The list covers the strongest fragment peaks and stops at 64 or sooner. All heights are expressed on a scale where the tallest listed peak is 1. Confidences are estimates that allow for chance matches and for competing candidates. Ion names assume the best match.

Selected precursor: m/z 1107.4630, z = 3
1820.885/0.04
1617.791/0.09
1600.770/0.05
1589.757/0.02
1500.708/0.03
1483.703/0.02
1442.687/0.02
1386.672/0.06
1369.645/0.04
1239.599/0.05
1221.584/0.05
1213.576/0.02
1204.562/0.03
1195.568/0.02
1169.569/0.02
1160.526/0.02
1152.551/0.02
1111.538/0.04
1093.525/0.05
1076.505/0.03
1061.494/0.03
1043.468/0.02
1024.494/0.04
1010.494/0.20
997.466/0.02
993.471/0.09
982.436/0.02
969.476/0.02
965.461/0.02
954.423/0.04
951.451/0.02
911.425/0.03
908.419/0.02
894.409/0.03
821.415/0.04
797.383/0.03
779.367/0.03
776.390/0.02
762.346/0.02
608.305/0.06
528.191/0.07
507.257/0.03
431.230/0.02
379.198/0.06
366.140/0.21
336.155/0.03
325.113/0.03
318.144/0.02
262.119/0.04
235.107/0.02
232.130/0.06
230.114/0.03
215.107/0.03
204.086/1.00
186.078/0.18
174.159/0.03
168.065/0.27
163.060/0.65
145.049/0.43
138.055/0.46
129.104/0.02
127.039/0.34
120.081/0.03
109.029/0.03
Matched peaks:
mz,ion
232.13,y2 +NV
379.20,y3 +F
507.26,y4 +Q
608.31,y5 +T
821.42,y7 +NV
1169.57,y10 +NSF
235.11,b2 +AY
336.16,b3 +T
797.38,b7
911.43,b8 +N
1010.49,b9 +V
1111.54,b10 +T
1239.60,b11 +Q
1386.67,b12 +F
1500.71,b13 +N
951.45,y8-NH3
318.14,b3-H2O
431.23,b4-H2O
779.37,b7-H2O
894.41,b8-NH3
993.47,b9-NH3
1093.53,b10-H2O
1221.58,b11-H2O
1369.65,b12-NH3
1483.70,b13-NH3
138.06,oxonium HexNAc fragment
168.07,oxonium HexNAc-2H2O
186.08,oxonium HexNAc-H2O
204.09,oxonium HexNAc
366.14,oxonium HexHexNAc
528.19,oxonium Hex2HexNAc
1617.79,Y0
1820.89,Y1
230.11,internal TQ
262.12,internal FN
120.08,imm. F
Best hit: AYTINSFN(+1702.58)VTQFNV, strong, 90%
Chemical formula: C138H214N20O73; Theoretical neutral mass: 3319.3648 Da; Intensity explained: 63%; Bonds covered: 10 of 13; Neutral mass: 3319.367 Da

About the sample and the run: Digested with trypsin.